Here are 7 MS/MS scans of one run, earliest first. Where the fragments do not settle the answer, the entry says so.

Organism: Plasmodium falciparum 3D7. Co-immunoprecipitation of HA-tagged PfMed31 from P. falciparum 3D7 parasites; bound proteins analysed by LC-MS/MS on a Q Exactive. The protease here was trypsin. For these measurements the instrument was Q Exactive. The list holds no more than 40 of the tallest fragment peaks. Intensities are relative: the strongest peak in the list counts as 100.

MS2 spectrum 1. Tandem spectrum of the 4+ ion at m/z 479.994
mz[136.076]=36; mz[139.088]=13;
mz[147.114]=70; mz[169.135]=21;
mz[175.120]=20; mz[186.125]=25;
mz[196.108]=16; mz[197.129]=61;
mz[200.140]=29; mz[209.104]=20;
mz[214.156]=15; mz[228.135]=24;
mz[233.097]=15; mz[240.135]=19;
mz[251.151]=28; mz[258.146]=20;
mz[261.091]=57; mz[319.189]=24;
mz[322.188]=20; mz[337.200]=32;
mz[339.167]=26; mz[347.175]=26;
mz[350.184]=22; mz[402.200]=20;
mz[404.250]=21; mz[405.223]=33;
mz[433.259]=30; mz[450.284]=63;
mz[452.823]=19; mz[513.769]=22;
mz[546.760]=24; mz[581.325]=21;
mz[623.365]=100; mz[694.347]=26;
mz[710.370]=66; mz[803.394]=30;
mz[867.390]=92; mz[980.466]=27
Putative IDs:
  KAHIMEVQIN[+0.9840]GGSM[+15.9949]KEK, probability 0.90
Formula: C80H137N23O27S2; Explained intensity: 61%; Protein match: 60S ribosomal protein L3 (PF3D7_1027800, Q8IJC6); Residues the ladder does not order: K1-A2, Q8-I9, N10-M14, K15-E16
Interpreted peaks:
mz[136.076]=36 "?"; mz[139.088]=13 "?";
mz[147.114]=70 "y1"; mz[169.135]=21 "?";
mz[175.120]=20 "?"; mz[186.125]=25 "?";
mz[196.108]=16 "?"; mz[197.129]=61 "?";
mz[200.140]=29 "b2"; mz[209.104]=20 "AH internal";
mz[214.156]=15 "?"; mz[228.135]=24 "VQ internal";
mz[233.097]=15 "ME-CO internal"; mz[240.135]=19 "?";
mz[251.151]=28 "HI internal"; mz[258.146]=20 "y2-H2O";
mz[261.091]=57 "ME internal"; mz[319.189]=24 "b3-H2O";
mz[322.188]=20 "AHI internal"; mz[337.200]=32 "b3";
mz[339.167]=26 "y6-H2O++"; mz[347.175]=26 "b6-NH3++";
mz[350.184]=22 "?"; mz[402.200]=20 "?";
mz[404.250]=21 "y3"; mz[405.223]=33 "b7++";
mz[433.259]=30 "b4-NH3"; mz[450.284]=63 "b4";
mz[452.823]=19 "?"; mz[513.769]=22 "?";
mz[546.760]=24 "?"; mz[581.325]=21 "b5";
mz[623.365]=100 "?"; mz[694.347]=26 "?";
mz[710.370]=66 "b6"; mz[803.394]=30 "y8-CH4SO";
mz[867.390]=92 "y8"; mz[980.466]=27 "?"

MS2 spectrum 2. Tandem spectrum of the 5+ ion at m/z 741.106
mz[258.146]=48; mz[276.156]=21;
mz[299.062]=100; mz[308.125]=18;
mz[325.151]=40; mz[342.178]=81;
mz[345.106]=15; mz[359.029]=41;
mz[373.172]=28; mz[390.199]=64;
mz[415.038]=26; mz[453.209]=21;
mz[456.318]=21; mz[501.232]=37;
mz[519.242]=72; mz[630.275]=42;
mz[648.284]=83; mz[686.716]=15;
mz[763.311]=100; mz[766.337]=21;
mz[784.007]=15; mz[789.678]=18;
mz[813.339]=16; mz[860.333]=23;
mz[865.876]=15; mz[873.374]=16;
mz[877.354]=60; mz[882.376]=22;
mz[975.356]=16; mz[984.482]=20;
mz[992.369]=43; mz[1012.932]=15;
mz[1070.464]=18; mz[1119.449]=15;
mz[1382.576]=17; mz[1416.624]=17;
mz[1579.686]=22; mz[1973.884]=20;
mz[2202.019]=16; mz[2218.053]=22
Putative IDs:
  NNLQSEHVHNENYVNHASYDNDNDNDEENEK selected as M+1, probability 0.60
  NNLQSEHVHNENYVNHASYDNDN[+0.9840]DNDEENEK, probability 0.10
  NNLQSEHVHNENYVN[+0.9840]HASYDNDNDNDEENEK, probability 0.10
  NNLQSEHVHNENYVNHASYDN[+0.9840]DNDNDEENEK, probability 0.10
Deamidation and a 13C precursor both add about 1 Da.
Protein match: Small ribosomal subunit assembling AARP2 protein (PF3D7_0106700, Q8I275)
Interpreted peaks (best match):
mz[258.146]=48 "y2-H2O"; mz[276.156]=21 "y2";
mz[299.062]=100 "?"; mz[308.125]=18 "?";
mz[325.151]=40 "b3-NH3"; mz[342.178]=81 "b3";
mz[345.106]=15 "DND internal"; mz[359.029]=41 "?";
mz[373.172]=28 "y3-NH3"; mz[390.199]=64 "y3";
mz[415.038]=26 "?"; mz[453.209]=21 "b4-NH3";
mz[456.318]=21 "?"; mz[501.232]=37 "y4-H2O";
mz[519.242]=72 "y4"; mz[630.275]=42 "y5-H2O";
mz[648.284]=83 "y5"; mz[686.716]=15 "?";
mz[763.311]=100 "y6"; mz[766.337]=21 "?";
mz[784.007]=15 "?"; mz[789.678]=18 "?";
mz[813.339]=16 "?"; mz[860.333]=23 "y7-NH3";
mz[865.876]=15 "?"; mz[873.374]=16 "?";
mz[877.354]=60 "y7"; mz[882.376]=22 "?";
mz[975.356]=16 "y8-NH3"; mz[984.482]=20 "?";
mz[992.369]=43 "?"; mz[1012.932]=15 "?";
mz[1070.464]=18 "?"; mz[1119.449]=15 "?";
mz[1382.576]=17 "?"; mz[1416.624]=17 "b12";
mz[1579.686]=22 "b13"; mz[1973.884]=20 "?";
mz[2202.019]=16 "?"; mz[2218.053]=22 "?"

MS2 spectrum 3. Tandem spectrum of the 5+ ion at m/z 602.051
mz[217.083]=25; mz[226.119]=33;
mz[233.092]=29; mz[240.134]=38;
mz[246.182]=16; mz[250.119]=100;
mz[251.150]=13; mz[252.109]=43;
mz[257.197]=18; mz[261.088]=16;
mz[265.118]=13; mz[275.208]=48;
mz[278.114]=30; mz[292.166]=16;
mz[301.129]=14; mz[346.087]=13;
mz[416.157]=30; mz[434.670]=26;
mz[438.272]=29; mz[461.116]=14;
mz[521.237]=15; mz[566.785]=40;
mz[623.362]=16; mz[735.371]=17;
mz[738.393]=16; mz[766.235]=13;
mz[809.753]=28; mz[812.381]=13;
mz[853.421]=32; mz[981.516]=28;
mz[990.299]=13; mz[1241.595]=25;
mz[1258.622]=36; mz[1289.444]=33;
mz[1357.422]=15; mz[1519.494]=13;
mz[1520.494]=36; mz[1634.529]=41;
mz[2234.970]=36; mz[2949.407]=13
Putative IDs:
  NYDHDNHYDDDDDINYKDHYYKK selected as M+1, probability 0.90
Formula: C131H173N35O48; Explained intensity: 62%; Protein match: Uncharacterized protein (PF3D7_0423300, Q8IFN3); Residues the ladder does not order: N1-Y2, D3-D10, N15-Y16, H19-Y20
Interpreted peaks:
mz[217.083]=25 "?"; mz[226.119]=33 "?";
mz[233.092]=29 "?"; mz[240.134]=38 "?";
mz[246.182]=16 "?"; mz[250.119]=100 "a2";
mz[251.150]=13 "?"; mz[252.109]=43 "NH internal";
mz[257.197]=18 "y2-H2O"; mz[261.088]=16 "b2-NH3";
mz[265.118]=13 "?"; mz[275.208]=48 "y2";
mz[278.114]=30 "b2"; mz[292.166]=16 "YK internal";
mz[301.129]=14 "HY internal"; mz[346.087]=13 "DDD internal";
mz[416.157]=30 "YDH internal"; mz[434.670]=26 "?";
mz[438.272]=29 "y3"; mz[461.116]=14 "DDDD internal";
mz[521.237]=15 "NYKD internal"; mz[566.785]=40 "?";
mz[623.362]=16 "?"; mz[735.371]=17 "?";
mz[738.393]=16 "y5"; mz[766.235]=13 "?";
mz[809.753]=28 "?"; mz[812.381]=13 "?";
mz[853.421]=32 "y6"; mz[981.516]=28 "y7";
mz[990.299]=13 "?"; mz[1241.595]=25 "y9-NH3";
mz[1258.622]=36 "y9"; mz[1289.444]=33 "b10";
mz[1357.422]=15 "?"; mz[1519.494]=13 "b12";
mz[1520.494]=36 "b12 M+1"; mz[1634.529]=41 "b13";
mz[2234.970]=36 "?"; mz[2949.407]=13 "?"

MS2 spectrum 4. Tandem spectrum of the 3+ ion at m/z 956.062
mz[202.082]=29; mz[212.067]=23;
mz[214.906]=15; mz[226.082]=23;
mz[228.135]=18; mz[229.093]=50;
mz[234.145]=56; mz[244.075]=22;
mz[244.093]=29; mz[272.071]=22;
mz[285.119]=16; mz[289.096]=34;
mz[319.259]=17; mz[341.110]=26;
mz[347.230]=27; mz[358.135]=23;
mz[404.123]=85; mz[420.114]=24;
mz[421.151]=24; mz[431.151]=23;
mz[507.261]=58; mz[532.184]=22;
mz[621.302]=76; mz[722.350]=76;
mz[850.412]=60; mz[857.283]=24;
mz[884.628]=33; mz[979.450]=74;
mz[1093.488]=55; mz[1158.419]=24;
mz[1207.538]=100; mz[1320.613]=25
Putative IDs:
  C[+71.0371]NDQNNNQNSNDNLNNEQTNC[+57.0215]LSK, probability 0.75
Interpreted peaks:
mz[202.082]=29 "NS internal"; mz[212.067]=23 "?";
mz[214.906]=15 "?"; mz[226.082]=23 "?";
mz[228.135]=18 "NL internal"; mz[229.093]=50 "NN internal";
mz[234.145]=56 "y2"; mz[244.075]=22 "?";
mz[244.093]=29 "DQ internal"; mz[272.071]=22 "b2-NH3";
mz[285.119]=16 "?"; mz[289.096]=34 "b2";
mz[319.259]=17 "?"; mz[341.110]=26 "?";
mz[347.230]=27 "y3"; mz[358.135]=23 "NDQ internal";
mz[404.123]=85 "b3"; mz[420.114]=24 "?";
mz[421.151]=24 "?"; mz[431.151]=23 "NSND internal";
mz[507.261]=58 "y4"; mz[532.184]=22 "b4";
mz[621.302]=76 "y5"; mz[722.350]=76 "y6";
mz[850.412]=60 "y7"; mz[857.283]=24 "b7-NH3";
mz[884.628]=33 "?"; mz[979.450]=74 "y8";
mz[1093.488]=55 "y9"; mz[1158.419]=24 "?";
mz[1207.538]=100 "y10"; mz[1320.613]=25 "y11"

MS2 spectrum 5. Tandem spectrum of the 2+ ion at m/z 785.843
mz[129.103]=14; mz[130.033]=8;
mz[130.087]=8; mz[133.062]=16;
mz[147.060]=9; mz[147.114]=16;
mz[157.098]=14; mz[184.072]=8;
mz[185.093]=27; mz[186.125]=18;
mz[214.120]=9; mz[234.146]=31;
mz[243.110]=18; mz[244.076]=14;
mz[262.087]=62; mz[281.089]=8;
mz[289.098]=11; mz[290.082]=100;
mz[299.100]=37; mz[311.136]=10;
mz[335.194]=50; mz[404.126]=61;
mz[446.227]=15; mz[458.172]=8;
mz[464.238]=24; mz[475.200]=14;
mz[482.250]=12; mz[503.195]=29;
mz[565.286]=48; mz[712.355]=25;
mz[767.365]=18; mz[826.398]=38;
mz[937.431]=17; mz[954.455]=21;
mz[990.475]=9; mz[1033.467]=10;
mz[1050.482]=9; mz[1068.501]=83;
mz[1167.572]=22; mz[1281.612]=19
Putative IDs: none found

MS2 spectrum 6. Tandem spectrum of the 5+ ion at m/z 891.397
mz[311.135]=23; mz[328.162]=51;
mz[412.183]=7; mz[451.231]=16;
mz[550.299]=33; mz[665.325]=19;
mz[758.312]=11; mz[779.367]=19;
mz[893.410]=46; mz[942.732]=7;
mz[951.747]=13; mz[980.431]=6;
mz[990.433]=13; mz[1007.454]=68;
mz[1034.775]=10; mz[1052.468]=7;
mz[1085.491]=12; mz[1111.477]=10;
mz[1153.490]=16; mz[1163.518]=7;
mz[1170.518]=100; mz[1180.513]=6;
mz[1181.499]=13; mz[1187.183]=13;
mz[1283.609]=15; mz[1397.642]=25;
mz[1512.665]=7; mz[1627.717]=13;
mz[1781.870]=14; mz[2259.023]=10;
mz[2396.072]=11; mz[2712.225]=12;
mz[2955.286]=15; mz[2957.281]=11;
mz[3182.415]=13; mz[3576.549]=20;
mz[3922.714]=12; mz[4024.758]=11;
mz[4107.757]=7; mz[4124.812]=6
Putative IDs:
  NNVTTSMEAHNADNNQSNIHHEHTKNDNIYNNNDVFER selected as M+2, probability 0.75
Interpreted peaks:
mz[311.135]=23 "b3-NH3"; mz[328.162]=51 "b3";
mz[412.183]=7 "b4-NH3"; mz[451.231]=16 "y3";
mz[550.299]=33 "y4"; mz[665.325]=19 "y5";
mz[758.312]=11 "?"; mz[779.367]=19 "y6";
mz[893.410]=46 "y7"; mz[942.732]=7 "?";
mz[951.747]=13 "?"; mz[980.431]=6 "b26+++";
mz[990.433]=13 "y8-NH3"; mz[1007.454]=68 "y8";
mz[1034.775]=10 "?"; mz[1052.468]=7 "y17-H2O++";
mz[1085.491]=12 "?"; mz[1111.477]=10 "?";
mz[1153.490]=16 "y9-NH3"; mz[1163.518]=7 "?";
mz[1170.518]=100 "y9"; mz[1180.513]=6 "?";
mz[1181.499]=13 "b11-H2O"; mz[1187.183]=13 "?";
mz[1283.609]=15 "y10"; mz[1397.642]=25 "y11";
mz[1512.665]=7 "y12"; mz[1627.717]=13 "?";
mz[1781.870]=14 "?"; mz[2259.023]=10 "y18";
mz[2396.072]=11 "y19"; mz[2712.225]=12 "?";
mz[2955.286]=15 "?"; mz[2957.281]=11 "?";
mz[3182.415]=13 "?"; mz[3576.549]=20 "?";
mz[3922.714]=12 "?"; mz[4024.758]=11 "?";
mz[4107.757]=7 "?"; mz[4124.812]=6 "?"

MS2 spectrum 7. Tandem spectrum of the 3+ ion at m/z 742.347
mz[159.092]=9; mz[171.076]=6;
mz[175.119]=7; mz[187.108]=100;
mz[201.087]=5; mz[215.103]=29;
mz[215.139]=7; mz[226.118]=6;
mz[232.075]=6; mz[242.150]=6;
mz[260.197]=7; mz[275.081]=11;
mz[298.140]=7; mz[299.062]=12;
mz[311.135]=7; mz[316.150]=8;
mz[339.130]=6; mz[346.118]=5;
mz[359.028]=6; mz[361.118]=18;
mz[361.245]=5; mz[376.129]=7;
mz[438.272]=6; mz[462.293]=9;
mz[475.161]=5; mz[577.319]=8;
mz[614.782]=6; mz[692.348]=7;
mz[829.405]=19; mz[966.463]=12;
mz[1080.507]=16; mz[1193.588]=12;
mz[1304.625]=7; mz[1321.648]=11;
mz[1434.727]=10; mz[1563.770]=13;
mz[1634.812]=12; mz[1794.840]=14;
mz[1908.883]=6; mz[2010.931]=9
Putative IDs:
  DVTNC[+57.0215]AEIQINHHDDTTIK selected as M+1, probability 0.98
Formula: C91H146N28O35S; Explained intensity: 83%; Protein match: Nucleolar preribosomal GTPase, putative (PF3D7_0528800, Q8I3H9); Residues the ladder does not order: D1-V2, I18-K19
Interpreted peaks:
mz[159.092]=9 "?"; mz[171.076]=6 "?";
mz[175.119]=7 "?"; mz[187.108]=100 "a2";
mz[201.087]=5 "AE internal"; mz[215.103]=29 "b2";
mz[215.139]=7 "TI internal"; mz[226.118]=6 "?";
mz[232.075]=6 "C[+57.0215]A internal"; mz[242.150]=6 "IQ internal";
mz[260.197]=7 "y2"; mz[275.081]=11 "NC[+57.0215] internal";
mz[298.140]=7 "b3-H2O"; mz[299.062]=12 "?";
mz[311.135]=7 "?"; mz[316.150]=8 "b3";
mz[339.130]=6 "?"; mz[346.118]=5 "NC[+57.0215]A internal";
mz[359.028]=6 "?"; mz[361.118]=18 "C[+57.0215]AE internal";
mz[361.245]=5 "y3"; mz[376.129]=7 "TNC[+57.0215] internal";
mz[438.272]=6 "?"; mz[462.293]=9 "y4";
mz[475.161]=5 "NC[+57.0215]AE internal"; mz[577.319]=8 "y5";
mz[614.782]=6 "?"; mz[692.348]=7 "y6";
mz[829.405]=19 "y7"; mz[966.463]=12 "y8";
mz[1080.507]=16 "y9"; mz[1193.588]=12 "y10";
mz[1304.625]=7 "y11-NH3"; mz[1321.648]=11 "y11";
mz[1434.727]=10 "y12"; mz[1563.770]=13 "y13";
mz[1634.812]=12 "y14"; mz[1794.840]=14 "y15";
mz[1908.883]=6 "y16"; mz[2010.931]=9 "?"